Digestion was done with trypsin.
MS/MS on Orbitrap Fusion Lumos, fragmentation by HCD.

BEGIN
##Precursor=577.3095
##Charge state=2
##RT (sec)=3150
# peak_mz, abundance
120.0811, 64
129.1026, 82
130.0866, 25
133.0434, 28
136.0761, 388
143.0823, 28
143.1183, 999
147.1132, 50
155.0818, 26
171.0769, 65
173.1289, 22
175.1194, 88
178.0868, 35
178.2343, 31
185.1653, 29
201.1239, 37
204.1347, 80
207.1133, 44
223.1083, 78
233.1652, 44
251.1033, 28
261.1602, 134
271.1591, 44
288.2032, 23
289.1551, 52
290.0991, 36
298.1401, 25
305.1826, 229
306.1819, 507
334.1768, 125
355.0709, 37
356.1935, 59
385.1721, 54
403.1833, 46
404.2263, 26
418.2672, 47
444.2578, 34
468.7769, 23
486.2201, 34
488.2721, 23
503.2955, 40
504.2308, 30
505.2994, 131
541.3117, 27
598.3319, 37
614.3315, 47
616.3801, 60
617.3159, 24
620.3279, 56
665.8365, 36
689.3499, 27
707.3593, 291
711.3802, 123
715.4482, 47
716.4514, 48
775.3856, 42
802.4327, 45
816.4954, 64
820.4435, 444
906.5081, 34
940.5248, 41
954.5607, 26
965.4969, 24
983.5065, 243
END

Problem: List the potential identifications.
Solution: [+57.0215]-IYLSDSLTGK - 0.85

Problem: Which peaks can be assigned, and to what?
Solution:
y1: 147.1132
y2: 204.1347
y3: 305.1826
y4: 418.2672
y5: 505.2994
y6: 620.3279
y7: 707.3593
y8: 820.4435
y9: 983.5065
b2: 334.1768
y1-H2O: 129.1026
y1-NH3: 130.0866
y5-NH3: 488.2721
y7-H2O: 689.3499
y8-H2O: 802.4327
y9-H2O: 965.4969
a1: 143.1183
a2: 306.1819
LS-CO internal: 173.1289
LS internal: 201.1239
SDS internal: 290.0991
LSDS internal: 403.1833
imm(Y): 136.0761

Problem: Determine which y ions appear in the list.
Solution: y1, y2, y3, y4, y5, y6, y7, y8 and y9.

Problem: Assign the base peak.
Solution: The annotation at m/z 143.1183 is a1, which stands for the first residue (I), charge 1+, minus CO.

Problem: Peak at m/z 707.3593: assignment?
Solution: That peak, m/z 707.3593, is y7: the last 7 residues (SDSLTGK), charge 1+.